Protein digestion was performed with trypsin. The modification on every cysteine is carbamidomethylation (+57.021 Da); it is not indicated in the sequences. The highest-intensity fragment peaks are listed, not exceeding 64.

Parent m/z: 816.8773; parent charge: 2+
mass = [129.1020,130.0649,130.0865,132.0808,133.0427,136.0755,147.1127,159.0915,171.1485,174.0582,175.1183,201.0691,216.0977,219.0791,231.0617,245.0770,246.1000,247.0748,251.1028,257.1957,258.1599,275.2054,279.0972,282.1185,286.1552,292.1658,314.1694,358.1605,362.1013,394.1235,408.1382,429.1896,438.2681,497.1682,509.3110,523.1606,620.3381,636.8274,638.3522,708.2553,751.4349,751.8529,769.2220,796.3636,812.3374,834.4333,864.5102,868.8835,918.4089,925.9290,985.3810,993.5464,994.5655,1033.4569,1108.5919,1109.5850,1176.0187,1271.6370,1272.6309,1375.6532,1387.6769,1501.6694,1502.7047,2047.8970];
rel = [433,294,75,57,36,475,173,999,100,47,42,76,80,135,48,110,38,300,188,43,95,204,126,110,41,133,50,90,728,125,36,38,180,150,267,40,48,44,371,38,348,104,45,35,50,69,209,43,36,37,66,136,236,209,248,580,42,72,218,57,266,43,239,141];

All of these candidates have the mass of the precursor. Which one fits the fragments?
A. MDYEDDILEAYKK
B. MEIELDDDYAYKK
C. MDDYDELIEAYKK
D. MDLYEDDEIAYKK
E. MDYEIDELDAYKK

(C)

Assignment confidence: high, 99%
Labelled peaks: y1 at 147.1127; y2 at 275.2054; y3 at 438.2681; y4 at 509.3110; y5 at 638.3522; y6 at 751.4349; y7 at 864.5102; y8 at 993.5464; y9 at 1108.5919; y10 at 1271.6370; b2 at 247.0748; b3 at 362.1013; b6 at 769.2220; y1-H2O at 129.1020; y1-NH3 at 130.0865; y2-H2O at 257.1957; y5-H2O at 620.3381; a2 at 219.0791; IEA internal at 314.1694; DEL internal at 358.1605; DDY internal at 394.1235; YDE internal at 408.1382; immonium Y at 136.0755